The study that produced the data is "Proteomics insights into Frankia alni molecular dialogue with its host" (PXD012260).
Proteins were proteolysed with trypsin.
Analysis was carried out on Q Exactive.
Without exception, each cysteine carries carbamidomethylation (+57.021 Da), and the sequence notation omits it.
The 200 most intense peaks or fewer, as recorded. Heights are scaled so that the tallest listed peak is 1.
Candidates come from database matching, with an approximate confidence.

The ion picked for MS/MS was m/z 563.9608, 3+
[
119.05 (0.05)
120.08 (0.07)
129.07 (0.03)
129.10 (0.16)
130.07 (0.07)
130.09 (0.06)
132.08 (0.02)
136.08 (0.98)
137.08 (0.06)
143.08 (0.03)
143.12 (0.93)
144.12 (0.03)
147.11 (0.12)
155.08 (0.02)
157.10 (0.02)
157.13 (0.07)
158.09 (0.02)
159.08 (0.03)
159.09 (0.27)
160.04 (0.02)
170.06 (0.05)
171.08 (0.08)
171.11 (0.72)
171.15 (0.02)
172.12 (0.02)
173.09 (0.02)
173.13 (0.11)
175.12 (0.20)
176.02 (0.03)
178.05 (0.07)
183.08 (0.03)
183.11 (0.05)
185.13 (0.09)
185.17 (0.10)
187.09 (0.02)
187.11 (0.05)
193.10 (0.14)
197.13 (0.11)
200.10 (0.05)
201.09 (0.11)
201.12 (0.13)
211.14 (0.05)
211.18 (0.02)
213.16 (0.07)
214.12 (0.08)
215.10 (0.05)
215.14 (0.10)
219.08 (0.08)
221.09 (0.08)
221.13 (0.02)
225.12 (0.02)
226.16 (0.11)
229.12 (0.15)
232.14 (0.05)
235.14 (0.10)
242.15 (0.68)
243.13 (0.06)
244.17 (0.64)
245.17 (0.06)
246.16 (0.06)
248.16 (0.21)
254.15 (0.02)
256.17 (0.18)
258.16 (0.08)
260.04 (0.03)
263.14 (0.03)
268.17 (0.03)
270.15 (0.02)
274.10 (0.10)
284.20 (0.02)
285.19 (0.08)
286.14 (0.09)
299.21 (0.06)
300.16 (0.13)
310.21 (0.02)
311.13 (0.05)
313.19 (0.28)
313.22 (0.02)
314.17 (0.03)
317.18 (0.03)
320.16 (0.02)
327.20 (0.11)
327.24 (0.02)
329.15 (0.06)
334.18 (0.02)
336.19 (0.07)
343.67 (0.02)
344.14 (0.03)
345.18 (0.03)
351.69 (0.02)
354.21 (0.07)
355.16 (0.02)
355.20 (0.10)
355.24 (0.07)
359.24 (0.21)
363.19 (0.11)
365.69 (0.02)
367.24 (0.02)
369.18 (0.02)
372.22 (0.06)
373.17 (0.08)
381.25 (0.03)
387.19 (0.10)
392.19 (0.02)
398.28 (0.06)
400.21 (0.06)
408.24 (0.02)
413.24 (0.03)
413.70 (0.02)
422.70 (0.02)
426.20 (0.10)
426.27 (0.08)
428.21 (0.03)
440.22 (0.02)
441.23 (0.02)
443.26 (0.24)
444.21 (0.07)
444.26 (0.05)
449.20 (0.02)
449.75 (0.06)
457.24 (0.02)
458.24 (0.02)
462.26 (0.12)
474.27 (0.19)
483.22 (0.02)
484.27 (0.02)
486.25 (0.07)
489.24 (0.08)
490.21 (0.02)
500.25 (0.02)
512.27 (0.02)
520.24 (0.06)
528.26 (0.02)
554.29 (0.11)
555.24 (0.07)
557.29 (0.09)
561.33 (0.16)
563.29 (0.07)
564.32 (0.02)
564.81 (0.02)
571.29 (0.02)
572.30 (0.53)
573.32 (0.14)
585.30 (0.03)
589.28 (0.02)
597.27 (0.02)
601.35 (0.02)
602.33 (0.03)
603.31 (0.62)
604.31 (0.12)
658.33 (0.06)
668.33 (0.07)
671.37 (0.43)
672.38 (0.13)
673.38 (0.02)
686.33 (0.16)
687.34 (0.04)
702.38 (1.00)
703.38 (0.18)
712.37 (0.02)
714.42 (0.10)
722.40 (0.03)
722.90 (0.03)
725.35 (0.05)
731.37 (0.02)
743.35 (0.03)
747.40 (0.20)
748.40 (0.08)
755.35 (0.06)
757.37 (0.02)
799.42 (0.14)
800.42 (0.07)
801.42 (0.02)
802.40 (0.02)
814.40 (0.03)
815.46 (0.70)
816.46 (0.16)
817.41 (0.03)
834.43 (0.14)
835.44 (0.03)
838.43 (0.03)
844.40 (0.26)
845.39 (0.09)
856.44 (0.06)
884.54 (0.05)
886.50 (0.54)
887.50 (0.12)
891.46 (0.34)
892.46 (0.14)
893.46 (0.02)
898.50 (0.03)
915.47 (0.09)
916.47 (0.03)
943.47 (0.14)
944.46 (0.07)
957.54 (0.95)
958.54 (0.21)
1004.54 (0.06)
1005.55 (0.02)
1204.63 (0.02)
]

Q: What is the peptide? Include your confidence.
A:
1. LSADVAELGYVEAQPK [very strong]

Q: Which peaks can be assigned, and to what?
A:
  129.10 y1-H2O
  130.09 y1-NH3
  136.08 Y immonium
  137.08 Y immonium isotope
  147.11 y1
  173.13 a2
  183.11 b2-H2O
  201.12 b2
  226.16 y2-H2O
  244.17 y2
  245.17 y2 isotope
  254.15 b3-H2O
  274.10 int SAD
  286.14 int ADV
  311.13 int EAQ-H2O
  314.17 int AEL
  320.16 int GYV
  329.15 int EAQ
  334.18 int LGY
  336.19 y6²⁺
  354.21 y3-H2O
  355.20 y3-NH3
  369.18 b4-H2O
  372.22 y3
  373.17 int SADV
  387.19 b4
  426.20 int EAQP
  428.21 int VEAQ
  443.26 y4
  444.26 y4 isotope
  449.20 int GYVE
  486.25 b5
  554.29 y5-H2O
  557.29 b6
  572.30 y5
  668.33 b7-H2O
  671.37 y6
  672.38 y6 isotope
  686.33 b7
  687.34 b7 isotope
  799.42 b8
  800.42 b8 isotope
  801.42 b8 2nd isotope
  817.41 y7-NH3
  834.43 y7
  835.44 y7 isotope
  838.43 b9-H2O
  856.44 b9
  891.46 y8
  892.46 y8 isotope
  893.46 y8 2nd isotope
  1004.54 y9
  1005.55 y9 isotope
  1204.63 y11
Apparently also in the isolation window: EIGILAAGNLR (2+, m/z 563.83): y1 175.12, b2 243.13, b3 300.16, b4 413.24, y7 714.42, y9 884.54